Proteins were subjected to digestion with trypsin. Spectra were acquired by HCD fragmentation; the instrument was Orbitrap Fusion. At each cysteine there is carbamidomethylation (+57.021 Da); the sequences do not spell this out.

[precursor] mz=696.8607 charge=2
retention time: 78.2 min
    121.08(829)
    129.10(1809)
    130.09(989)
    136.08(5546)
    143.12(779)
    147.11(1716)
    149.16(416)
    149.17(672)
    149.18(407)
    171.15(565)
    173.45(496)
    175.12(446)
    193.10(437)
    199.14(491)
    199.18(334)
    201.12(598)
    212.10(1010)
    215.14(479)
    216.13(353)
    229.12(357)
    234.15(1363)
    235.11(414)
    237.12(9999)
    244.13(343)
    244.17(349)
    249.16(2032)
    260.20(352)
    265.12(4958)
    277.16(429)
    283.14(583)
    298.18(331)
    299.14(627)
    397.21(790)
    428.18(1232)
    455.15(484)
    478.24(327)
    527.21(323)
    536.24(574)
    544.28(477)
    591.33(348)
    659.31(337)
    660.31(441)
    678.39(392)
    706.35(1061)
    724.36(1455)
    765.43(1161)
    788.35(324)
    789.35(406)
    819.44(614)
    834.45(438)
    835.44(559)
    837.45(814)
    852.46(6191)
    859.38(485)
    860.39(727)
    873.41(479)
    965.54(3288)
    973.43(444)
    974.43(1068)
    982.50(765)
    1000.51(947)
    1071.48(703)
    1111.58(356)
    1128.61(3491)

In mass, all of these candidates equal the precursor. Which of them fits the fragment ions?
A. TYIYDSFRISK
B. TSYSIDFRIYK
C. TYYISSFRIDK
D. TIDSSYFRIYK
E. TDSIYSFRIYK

TYYISSFRIDK (C).

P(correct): 0.99
Ion assignments:
147.11,y1
678.39,y5
765.43,y6
852.46,y7
965.54,y8
1128.61,y9
265.12,b2
428.18,b3
129.10,y1-H2O
130.09,y1-NH3
244.13,y2-H2O
834.45,y7-H2O
835.44,y7-NH3
1111.58,y9-NH3
237.12,a2
201.12,internal IS
229.12,internal ID
235.11,internal SF
249.16,internal YI-CO
277.16,internal YI
478.24,internal SSFR
136.08,immonium Y
Further peaks fit a co-eluting peptide: GDFPNAEDFYSK, 2+, precursor 695.30. Ions: y2 234.15, y3 397.21, y4 544.28, y5 659.31, y6 788.35, y7 859.38, y8 973.43